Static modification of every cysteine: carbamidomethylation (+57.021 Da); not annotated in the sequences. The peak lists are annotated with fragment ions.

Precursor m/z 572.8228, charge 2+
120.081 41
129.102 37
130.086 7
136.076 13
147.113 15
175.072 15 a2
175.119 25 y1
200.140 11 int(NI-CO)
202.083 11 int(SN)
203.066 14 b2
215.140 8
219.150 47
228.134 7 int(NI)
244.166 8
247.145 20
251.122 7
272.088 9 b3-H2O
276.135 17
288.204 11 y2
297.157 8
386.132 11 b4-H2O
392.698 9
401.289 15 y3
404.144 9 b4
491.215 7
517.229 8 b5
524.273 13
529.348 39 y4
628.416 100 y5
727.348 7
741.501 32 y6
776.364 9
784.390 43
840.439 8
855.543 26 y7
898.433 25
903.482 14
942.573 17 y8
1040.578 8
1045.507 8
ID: DSSNIVQLIR (99%)
Mods: none
Precursor mass error: +5.5 ppm
Matched intensity: 49%
Bonds covered: 8 of 9
Order not fixed by the main ion series: D1-S2

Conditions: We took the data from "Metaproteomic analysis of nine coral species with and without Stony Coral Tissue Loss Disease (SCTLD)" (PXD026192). Conditions of this sample: organism: Diploria labyrinthiformis; material: coral nubbin (tissue with skeleton). For digestion, trypsin was used. Spectra from Orbitrap Fusion Lumos.